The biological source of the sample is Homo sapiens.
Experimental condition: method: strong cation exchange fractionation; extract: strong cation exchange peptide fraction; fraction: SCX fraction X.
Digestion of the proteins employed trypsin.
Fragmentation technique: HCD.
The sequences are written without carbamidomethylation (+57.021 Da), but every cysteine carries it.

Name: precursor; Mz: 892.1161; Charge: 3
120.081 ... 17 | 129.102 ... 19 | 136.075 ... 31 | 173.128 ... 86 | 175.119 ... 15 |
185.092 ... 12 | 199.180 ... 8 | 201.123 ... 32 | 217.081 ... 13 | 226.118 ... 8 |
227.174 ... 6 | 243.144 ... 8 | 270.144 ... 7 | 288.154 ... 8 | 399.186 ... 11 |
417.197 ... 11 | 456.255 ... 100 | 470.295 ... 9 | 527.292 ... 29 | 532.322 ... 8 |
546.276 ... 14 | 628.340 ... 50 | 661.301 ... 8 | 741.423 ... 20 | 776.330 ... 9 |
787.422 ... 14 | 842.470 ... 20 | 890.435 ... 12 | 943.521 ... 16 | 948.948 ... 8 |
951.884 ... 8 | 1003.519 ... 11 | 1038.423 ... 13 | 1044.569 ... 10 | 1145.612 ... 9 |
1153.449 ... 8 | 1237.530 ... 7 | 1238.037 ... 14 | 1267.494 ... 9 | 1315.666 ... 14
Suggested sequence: PAHLLQDDISSSYTTTTTITAPPSR with an M+1 precursor
Posterior probability: 0.90
Mods: none | Neutral mass: 2673.326 Da (M+1 peak) | Stretches of unproven order: P1-L5, Q6-D8, S10-T14, P22-S24
Fragment matches: 136.075 (imm(Y)), 173.128 (int IS-CO), 175.119 (y1), 185.092 (int PS), 199.180 (int LL-CO), 201.123 (int IS), 227.174 (int LL), 270.144 (int TAP), 288.154 (int ISS), 456.255 (y4), 527.292 (y5), 532.322 (b5), 628.340 (y6), 741.423 (y7), 842.470 (y8), 890.435 (b8), 943.521 (y9), 1003.519 (b9), 1044.569 (y10), 1145.612 (y11)